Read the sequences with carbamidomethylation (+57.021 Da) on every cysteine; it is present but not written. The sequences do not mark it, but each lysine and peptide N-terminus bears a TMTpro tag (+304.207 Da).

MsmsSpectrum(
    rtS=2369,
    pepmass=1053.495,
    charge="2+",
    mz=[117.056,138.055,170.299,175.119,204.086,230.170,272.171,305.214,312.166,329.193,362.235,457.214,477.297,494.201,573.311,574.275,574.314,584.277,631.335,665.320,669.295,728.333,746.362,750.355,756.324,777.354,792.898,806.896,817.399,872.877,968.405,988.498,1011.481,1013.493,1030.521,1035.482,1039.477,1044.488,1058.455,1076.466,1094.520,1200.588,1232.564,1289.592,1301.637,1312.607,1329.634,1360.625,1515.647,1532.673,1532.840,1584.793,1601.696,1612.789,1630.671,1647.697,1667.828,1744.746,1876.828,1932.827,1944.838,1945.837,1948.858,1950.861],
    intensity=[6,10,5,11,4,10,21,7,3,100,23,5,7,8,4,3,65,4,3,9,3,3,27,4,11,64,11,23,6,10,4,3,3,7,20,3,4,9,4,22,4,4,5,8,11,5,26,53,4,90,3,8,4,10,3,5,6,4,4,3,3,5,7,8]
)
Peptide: GPDGN(deam)AHN(deam)LRFEGMER - 0.25; or anything else - 0.75
Measured neutral mass: 2104.975 Da
Peak labels:
- 175.119: y1
- 305.214: whole tag
- 362.235: b1
- 574.314: b3
- 631.335: b4
- 746.362: b5
- 817.399: b6
- 872.877: y15++
- 1044.488: precursor-H2O++
- 1289.592: y10
- 1360.625: y11
- 1515.647: y13-NH3
- 1532.673: y13
- 1630.671: y14-NH3
- 1647.697: y14
- 1744.746: y15

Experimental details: Species: Homo sapiens. Proteolysis was carried out with trypsin. MS/MS on Orbitrap Exploris 480, fragmentation by HCD.